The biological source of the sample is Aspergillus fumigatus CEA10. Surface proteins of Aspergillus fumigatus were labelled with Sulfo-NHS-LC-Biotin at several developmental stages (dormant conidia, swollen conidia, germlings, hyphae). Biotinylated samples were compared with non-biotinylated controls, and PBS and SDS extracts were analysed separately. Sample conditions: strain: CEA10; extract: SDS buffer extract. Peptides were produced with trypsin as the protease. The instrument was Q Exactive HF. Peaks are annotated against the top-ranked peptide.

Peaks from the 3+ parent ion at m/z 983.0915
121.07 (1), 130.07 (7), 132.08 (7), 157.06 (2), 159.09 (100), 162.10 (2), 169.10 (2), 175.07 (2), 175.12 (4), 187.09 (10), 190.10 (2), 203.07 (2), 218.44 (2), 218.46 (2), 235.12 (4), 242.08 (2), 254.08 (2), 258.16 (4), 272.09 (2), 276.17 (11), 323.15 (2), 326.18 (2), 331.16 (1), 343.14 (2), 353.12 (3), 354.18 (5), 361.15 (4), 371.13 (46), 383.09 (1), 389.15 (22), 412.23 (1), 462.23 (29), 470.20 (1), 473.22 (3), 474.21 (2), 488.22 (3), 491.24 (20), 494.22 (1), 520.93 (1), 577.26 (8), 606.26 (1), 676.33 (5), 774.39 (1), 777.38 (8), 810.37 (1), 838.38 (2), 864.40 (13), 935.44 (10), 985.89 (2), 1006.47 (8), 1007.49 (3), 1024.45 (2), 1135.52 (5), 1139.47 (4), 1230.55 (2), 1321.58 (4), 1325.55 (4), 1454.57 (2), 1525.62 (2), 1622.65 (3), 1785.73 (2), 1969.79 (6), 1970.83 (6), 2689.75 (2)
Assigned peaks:
175.12 y1
276.17 y2
462.23 y4
577.26 y5
676.33 y6
777.38 y7
864.40 y8
935.44 y9
1006.47 y10
1135.52 y11
1321.58 y13
1622.65 y16
1785.73 y17
1969.79 y19
1230.55 y24 2+
203.07 b2
389.15 b3
488.22 b4
258.16 y2-H2O
371.13 b3-H2O
470.20 b4-H2O
175.07 a2
361.15 a3
169.10 internal-PA
235.12 internal-HP
323.15 internal-GQH
331.16 internal-AAST
354.18 internal-PAGQ
491.24 internal-PAGQH
159.09 immonium W
Rank 1: DSWVPAGQHPSYGEDGEEAASTVDGETR (prob. 99%)
PTMs: none
Matched intensity: 79%
Taxon: Aspergillus fumigatus
Observed mass: 2946.253 Da